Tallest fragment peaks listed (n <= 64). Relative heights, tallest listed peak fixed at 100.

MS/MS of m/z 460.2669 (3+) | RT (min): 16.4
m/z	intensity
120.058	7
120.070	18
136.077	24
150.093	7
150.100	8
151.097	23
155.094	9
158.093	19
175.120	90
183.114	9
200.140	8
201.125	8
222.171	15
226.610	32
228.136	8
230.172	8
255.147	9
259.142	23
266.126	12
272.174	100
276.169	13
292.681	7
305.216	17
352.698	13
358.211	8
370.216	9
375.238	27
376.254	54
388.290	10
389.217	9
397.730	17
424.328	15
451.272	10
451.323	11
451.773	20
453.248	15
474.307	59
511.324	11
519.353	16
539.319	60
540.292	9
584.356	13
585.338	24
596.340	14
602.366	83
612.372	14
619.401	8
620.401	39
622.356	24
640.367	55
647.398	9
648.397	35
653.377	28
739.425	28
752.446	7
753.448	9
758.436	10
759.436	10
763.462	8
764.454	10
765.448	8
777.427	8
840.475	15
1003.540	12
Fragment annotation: 175.120 = y1, 276.169 = y2, 375.238 = y3, 474.307 = y4, 602.366 = y5, 739.425 = y6, 370.216 = y6(2+), 840.475 = y7, 1003.540 = y8, 376.254 = b1, 539.319 = b2, 640.367 = b3, 777.427 = b4, 389.217 = b4(2+), 453.248 = b5(2+), 158.093 = y1-NH3, 259.142 = y2-NH3, 358.211 = y3-NH3, 584.356 = y5-H2O, 585.338 = y5-NH3, 292.681 = y5-H2O(2+), 622.356 = b3-H2O, 511.324 = a2, 612.372 = a3, 183.114 = internal VT-H2O, 200.140 = internal QV-CO, 201.125 = internal VT, 228.136 = internal QV, 266.126 = internal HQ, 136.077 = Imm-Y, 305.216 = cleaved tag
Best match: [TMTpro]-AYTHQVVTR, secure
Formula: C55[13C]7H100N16[15N]2O17; Monoisotopic mass: 1377.7689 Da; Precursor error: +7.2 ppm; Bond coverage: 8 of 8; Protein: Cyclin-dependent kinase 7 (Cdk7, Q03147); Position in protein: 168-176; Taxon: Mus musculus; Stretches of unproven order: none

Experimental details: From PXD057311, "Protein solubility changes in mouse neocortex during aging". The origin of the sample is Mus musculus. Sample details: run type: fraction series; material: neocortex; fraction: basic pH fraction 64. The sample was digested using trypsin. Mass spectrometer: Orbitrap Exploris 480. Fragmentation method: HCD.